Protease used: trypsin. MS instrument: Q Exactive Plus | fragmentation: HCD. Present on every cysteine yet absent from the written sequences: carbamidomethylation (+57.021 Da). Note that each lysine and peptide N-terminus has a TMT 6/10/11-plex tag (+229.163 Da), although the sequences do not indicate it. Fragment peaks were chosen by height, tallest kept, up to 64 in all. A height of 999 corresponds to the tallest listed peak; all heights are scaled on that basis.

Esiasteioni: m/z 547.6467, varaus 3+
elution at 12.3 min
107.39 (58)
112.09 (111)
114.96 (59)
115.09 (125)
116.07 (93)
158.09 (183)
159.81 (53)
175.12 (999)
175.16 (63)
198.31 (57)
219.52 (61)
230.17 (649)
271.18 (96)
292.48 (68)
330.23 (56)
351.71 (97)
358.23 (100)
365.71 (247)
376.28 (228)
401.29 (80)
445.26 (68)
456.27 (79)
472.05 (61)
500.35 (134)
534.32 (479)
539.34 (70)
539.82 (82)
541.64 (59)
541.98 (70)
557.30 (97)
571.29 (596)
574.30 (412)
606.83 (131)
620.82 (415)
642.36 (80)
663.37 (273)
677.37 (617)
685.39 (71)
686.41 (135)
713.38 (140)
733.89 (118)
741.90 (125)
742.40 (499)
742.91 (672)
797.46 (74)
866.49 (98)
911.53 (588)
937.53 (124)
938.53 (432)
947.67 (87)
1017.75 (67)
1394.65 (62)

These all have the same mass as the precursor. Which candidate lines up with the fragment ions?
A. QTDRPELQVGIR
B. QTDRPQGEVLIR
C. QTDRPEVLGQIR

B, that is, QTDRPQGEVLIR. b and y ions that find a matching peak: 9 for A, 14 for B and 9 for C.

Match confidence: confident
Assignments: 175.12 [y1] | 230.17 [whole tag] | 677.37 [b10 2+] | 571.29 [b8 2+] | 911.53 [y8] | 534.32 [y9 2+] | 620.82 [b9 2+] | 574.30 [b3] | 365.71 [b4 2+] | 158.09 [y1-NH3] | 713.38 [b4-NH3] | 686.41 [y6] | 500.35 [y4] | 112.09 [imm. R-NH3] | 358.23 [b1] | 271.18 [y2-NH3] | 642.36 [y11 2+] | 401.29 [y3] | 456.27 [y8 2+] | 797.46 [y7-NH3] | 541.64 [prec-H2O 3+] | 330.23 [a1]